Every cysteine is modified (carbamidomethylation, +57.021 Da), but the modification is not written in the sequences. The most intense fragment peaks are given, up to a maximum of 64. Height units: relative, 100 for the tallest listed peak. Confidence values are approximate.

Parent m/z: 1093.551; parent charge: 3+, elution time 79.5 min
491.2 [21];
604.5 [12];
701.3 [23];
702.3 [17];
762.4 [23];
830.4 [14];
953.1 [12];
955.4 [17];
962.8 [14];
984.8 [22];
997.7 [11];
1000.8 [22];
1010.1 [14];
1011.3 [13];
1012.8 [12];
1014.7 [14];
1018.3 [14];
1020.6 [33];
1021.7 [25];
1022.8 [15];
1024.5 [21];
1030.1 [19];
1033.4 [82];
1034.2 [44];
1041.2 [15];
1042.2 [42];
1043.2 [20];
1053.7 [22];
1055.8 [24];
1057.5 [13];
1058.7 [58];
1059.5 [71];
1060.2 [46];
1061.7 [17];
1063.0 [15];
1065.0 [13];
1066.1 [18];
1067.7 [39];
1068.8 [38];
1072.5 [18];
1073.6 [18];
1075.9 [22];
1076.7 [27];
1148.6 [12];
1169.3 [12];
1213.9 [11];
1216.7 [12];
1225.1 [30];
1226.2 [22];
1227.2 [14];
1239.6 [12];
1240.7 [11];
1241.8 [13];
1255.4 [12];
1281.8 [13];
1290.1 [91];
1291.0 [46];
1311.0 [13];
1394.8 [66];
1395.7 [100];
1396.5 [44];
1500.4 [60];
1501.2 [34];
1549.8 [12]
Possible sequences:
#1 VLALYNQHNPGASASPCCVPQALEPLPIVY [0.90]
Theoretical neutral mass: 3277.6264 Da; Share of listed intensity explained: 24%; Bond coverage: 7 of 29; Measured neutral mass: 3277.631 Da; Termini: one end was not made by the enzyme; Residues the ladder does not order: V1-S15, P16-V19, P20-Q21, A22-L23, P25-L26, P27-V29
Fragment annotation:
| m/z | ion |
|---|---|
| 491.2 | y4 |
| 701.3 | y6 |
| 830.4 | y7 |
| 1014.7 | y9 |
| 762.4 | b15²⁺ |
| 1020.6 | b19²⁺ |
| 1225.1 | b23²⁺ |
| 1290.1 | b24²⁺ |
| 1394.8 | b26²⁺ |
| 1549.8 | b29²⁺ |
| 1060.2 | b20-H2O²⁺ |
| 604.5 | y5 or b11²⁺ |
| 1239.6 | y11 or y23²⁺ |

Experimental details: Protein cleavage by trypsin. Spectra were acquired by CID fragmentation. Low-resolution MS/MS; allow 0.5 m/z on fragment masses.